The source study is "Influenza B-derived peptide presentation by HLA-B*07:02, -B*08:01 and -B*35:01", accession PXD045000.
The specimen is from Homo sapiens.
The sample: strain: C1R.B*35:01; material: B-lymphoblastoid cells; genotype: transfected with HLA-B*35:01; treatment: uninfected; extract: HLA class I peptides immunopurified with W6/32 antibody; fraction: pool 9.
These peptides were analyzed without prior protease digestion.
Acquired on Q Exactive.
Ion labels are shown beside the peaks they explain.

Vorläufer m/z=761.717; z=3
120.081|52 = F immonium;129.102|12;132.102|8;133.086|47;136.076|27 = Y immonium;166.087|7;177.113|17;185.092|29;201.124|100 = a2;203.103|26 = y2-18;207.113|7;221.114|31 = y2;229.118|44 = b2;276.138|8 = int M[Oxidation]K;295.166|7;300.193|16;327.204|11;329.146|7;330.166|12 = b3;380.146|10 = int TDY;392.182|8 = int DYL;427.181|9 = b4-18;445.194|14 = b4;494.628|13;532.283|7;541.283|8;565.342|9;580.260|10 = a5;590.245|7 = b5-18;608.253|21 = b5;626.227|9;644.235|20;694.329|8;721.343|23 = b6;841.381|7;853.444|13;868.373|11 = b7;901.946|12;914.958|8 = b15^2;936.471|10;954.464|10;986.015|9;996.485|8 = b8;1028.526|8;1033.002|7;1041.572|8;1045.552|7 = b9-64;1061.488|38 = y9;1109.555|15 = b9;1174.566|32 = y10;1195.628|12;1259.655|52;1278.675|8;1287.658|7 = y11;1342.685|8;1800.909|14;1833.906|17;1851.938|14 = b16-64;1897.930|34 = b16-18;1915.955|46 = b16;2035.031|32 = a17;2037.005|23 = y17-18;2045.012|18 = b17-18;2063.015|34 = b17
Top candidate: DLTDYLM[Oxidation]KILTERGYSFTT [confident]
Share of listed intensity explained: 63% | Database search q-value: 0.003 | Observed mass: 2282.129 Da